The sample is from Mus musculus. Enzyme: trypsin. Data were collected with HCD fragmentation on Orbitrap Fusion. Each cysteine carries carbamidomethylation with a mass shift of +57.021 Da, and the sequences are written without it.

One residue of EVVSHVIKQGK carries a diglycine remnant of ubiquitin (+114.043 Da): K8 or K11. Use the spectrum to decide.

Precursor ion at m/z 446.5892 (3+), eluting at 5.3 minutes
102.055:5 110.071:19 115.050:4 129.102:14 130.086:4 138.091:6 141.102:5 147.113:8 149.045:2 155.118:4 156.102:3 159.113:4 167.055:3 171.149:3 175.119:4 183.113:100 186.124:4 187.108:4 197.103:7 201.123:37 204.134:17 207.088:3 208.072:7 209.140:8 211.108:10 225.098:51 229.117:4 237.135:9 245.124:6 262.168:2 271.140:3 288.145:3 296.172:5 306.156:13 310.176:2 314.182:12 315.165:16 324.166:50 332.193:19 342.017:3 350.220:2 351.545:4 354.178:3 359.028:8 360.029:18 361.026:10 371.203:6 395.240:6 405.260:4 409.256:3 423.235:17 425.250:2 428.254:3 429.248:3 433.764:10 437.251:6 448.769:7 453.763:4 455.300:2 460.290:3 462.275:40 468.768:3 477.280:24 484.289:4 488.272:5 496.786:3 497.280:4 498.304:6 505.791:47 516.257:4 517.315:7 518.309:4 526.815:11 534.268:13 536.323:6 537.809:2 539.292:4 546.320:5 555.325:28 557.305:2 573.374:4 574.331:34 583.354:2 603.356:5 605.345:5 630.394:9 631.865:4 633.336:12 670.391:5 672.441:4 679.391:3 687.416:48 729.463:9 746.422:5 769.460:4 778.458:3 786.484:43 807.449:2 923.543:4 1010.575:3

The location is K8: EVVSHVIK[GG]QGK. A modification at K8 accounts for y1 at 147.113, y2 at 204.134 and y3 at 332.193, whereas one at K11 does not.

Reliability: 99%
Explained peaks: 102.055 is a1, 110.071 is H immonium, 129.102 is y1-H2O, 130.086 is y1-NH3, 147.113 is y1, 186.124 is y2-H2O, 187.108 is y2-NH3, 197.103 is internal-SH-CO, 201.123 is a2, 204.134 is y2, 207.088 is internal-SH-H2O, 209.140 is internal-HV-CO, 211.108 is b2-H2O, 225.098 is internal-SH, 229.117 is b2, 237.135 is internal-HV, 306.156 is internal-VSH-H2O, 310.176 is b3-H2O, 314.182 is y3-H2O, 315.165 is y3-NH3, 324.166 is internal-VSH, 332.193 is y3, 350.220 is internal-HVI, 371.203 is internal-K[GG]Q, 423.235 is internal-VVSH, 437.251 is internal-SHVI, 453.763 is y7-NH3(2+), 455.300 is internal-VIK[GG], 462.275 is y7(2+), 484.289 is internal-IK[GG]Q, 496.786 is y8-H2O(2+), 497.280 is y8-NH3(2+), 505.791 is y8(2+), 534.268 is b5-H2O, 546.320 is y9-H2O(2+), 555.325 is y9(2+), 557.305 is y4-NH3, 574.331 is y4, 583.354 is internal-VIK[GG]Q, 633.336 is b6-H2O, 670.391 is y5-NH3, 687.416 is y5, 746.422 is b7-H2O, 769.460 is y6-NH3, 786.484 is y6, 923.543 is y7, 1010.575 is y8